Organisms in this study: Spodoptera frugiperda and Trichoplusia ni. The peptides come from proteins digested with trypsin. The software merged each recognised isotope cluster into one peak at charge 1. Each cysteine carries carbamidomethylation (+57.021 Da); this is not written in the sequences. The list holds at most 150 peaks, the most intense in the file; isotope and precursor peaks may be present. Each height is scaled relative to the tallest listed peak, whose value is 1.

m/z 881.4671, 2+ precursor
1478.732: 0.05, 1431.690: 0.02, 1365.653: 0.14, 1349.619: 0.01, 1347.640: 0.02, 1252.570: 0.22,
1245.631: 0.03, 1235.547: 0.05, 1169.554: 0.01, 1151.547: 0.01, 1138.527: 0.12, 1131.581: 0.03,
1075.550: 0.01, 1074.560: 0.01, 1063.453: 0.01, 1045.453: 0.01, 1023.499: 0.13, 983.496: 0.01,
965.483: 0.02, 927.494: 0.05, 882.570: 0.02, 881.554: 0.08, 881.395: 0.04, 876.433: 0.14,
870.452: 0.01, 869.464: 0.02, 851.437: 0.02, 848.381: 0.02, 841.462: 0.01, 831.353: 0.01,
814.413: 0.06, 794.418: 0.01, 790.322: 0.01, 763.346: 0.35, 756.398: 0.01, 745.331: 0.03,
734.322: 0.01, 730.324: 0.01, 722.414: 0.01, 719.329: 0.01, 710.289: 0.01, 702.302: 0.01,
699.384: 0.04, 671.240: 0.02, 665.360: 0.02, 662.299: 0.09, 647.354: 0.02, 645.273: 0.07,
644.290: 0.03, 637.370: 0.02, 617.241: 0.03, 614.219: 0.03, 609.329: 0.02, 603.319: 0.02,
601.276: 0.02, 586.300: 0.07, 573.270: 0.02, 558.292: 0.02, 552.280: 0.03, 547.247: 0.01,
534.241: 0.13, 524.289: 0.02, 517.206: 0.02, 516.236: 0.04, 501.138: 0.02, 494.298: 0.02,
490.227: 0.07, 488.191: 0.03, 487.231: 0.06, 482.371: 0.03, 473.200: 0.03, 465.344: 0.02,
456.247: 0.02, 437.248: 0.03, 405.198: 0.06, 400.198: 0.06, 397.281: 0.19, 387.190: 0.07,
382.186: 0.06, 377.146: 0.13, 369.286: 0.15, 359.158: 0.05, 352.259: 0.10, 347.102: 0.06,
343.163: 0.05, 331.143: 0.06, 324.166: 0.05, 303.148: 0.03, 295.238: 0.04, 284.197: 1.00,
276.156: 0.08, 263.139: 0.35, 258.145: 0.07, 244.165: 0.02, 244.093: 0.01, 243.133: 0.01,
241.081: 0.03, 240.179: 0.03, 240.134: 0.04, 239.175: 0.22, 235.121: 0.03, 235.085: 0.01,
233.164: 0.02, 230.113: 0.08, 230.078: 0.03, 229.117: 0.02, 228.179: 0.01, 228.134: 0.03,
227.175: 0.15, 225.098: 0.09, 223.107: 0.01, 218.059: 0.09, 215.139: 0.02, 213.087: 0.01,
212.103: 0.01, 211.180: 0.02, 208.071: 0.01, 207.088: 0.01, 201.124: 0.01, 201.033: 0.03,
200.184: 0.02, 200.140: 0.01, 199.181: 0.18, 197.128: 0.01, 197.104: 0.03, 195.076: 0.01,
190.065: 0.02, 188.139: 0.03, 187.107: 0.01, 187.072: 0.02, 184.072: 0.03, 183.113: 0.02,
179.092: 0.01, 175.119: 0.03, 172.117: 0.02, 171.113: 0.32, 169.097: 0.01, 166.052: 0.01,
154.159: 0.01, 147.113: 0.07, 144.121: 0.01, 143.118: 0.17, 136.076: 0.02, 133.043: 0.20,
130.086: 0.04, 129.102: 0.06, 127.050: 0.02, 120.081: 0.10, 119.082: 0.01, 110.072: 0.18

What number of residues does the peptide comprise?
15 residues.

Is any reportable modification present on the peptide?
No, there is none to report.

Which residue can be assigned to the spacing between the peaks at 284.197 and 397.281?
Here the gap is 113.084, a match for leucine or isoleucine (L/I) with its residue mass of 113.084.

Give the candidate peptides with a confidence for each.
{"GLLLLNDFITQEEEK": 0.99}

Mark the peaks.
| m/z | ion |
|---|---|
| 284.197 | b3 |
| 763.346 | y6 |
| 171.113 | b2 |
| 1252.570 | y10 |
| 397.281 | b4 |
| 199.181 | internal LL-CO |
| 143.118 | a2 |
| 227.175 | internal LL |
| 369.286 | a4 |
| 876.433 | y7 |
| 1365.653 | y11 |
| 1023.499 | y8 |
| 534.241 | y4 |
| 377.146 | internal NDF |
| 1138.527 | y9 |
| 120.081 | immonium F |
| 662.299 | y5 |
| 230.113 | internal TQ |
| 276.156 | y2 |
| 645.273 | y5-NH3 |
| 147.113 | y1 |
| 387.190 | y3-H2O |
| 258.145 | y2-H2O |
| 490.227 | internal LNDF |
| 129.102 | y1-H2O |
| 405.198 | y3 |
| 343.163 | internal LND |
| 1235.547 | y10-NH3 |
| 359.158 | internal TQE |
| 1478.732 | y12 |
| 516.236 | y4-H2O |
| 130.086 | y1-NH3 |
| 230.078 | internal ND |
| 644.290 | y5-H2O |
| 745.331 | y6-H2O |
| 228.134 | internal LN |
| 456.247 | internal LLND |
| 1347.640 | y11-H2O |
| 172.117 | b2+i |
| 200.184 | internal LL-CO+i |
| 215.139 | internal IT |
| 212.103 | internal TQ-H2O |
| 228.179 | internal LL+i |
| 200.140 | internal LN-CO |
| 722.414 | b7-NH3 |
| 144.121 | a2+i |
| 197.128 | internal IT-H2O |

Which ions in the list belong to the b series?
b2, b3 and b4.

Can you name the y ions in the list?
y1, y2, y3, y4, y5, y6, y7, y8, y9, y10, y11 and y12.